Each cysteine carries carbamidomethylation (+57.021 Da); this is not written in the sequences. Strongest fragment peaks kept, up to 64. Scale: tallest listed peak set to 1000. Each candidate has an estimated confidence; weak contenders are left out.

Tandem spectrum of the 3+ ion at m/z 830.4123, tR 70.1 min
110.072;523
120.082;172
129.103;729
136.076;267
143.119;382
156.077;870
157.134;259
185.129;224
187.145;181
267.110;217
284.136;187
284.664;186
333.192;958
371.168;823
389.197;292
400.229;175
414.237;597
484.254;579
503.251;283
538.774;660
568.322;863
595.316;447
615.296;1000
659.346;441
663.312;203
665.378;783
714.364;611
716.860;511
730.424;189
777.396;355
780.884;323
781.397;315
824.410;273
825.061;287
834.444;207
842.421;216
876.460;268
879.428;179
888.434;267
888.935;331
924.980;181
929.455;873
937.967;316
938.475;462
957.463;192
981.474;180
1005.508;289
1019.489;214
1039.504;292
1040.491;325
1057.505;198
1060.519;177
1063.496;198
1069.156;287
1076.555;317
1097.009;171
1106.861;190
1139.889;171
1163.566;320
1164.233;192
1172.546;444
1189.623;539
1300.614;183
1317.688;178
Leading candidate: GLKDPEHVEALQDQSQVMLSQH - 99%
Molecular formula: C105H169N31O37S; Calculated mass: 2488.2016 Da; Precursor mass error: +5.4 ppm; Explained intensity: 67%; Backbone bonds with an ion: 16 of 21; From protein: Photoreceptor-specific nuclear receptor (NR2E3, Q9Y5X4); Position in protein: 335-356; Protein's organism: Homo sapiens; Observed mass: 2488.215 Da
Assignments:
| m/z | ion |
|---|---|
| 110.072 | immonium H |
| 143.119 | a2 |
| 156.077 | y1 |
| 157.134 | int AL-CO |
| 185.129 | int AL |
| 267.110 | y2-NH3 |
| 284.136 | y2 |
| 371.168 | y3 |
| 389.197 | b7²⁺ |
| 414.237 | b4 |
| 484.254 | y4 |
| 503.251 | b9²⁺ |
| 538.774 | b10²⁺ |
| 595.316 | b11²⁺ |
| 615.296 | y5 |
| 659.346 | b12²⁺ |
| 663.312 | int PEHVEA |
| 714.364 | y6 |
| 716.860 | b13²⁺ |
| 777.396 | b7 |
| 780.884 | b14²⁺ |
| 824.410 | b15²⁺ |
| 842.421 | y7 |
| 876.460 | b8 |
| 879.428 | b16-H2O²⁺ |
| 888.434 | b16²⁺ |
| 888.935 | b16²⁺ iso1 |
| 929.455 | y8 |
| 937.967 | b17²⁺ |
| 938.475 | b17²⁺ iso1 |
| 1005.508 | b9 |
| 1039.504 | y9-H2O |
| 1040.491 | y9-NH3 |
| 1057.505 | y9 |
| 1076.555 | b10 |
| 1172.546 | y10 |
| 1189.623 | b11 |
| 1300.614 | y11 |
| 1317.688 | b12 |

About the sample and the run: organism=Homo sapiens. The experiment used HCD for fragmentation.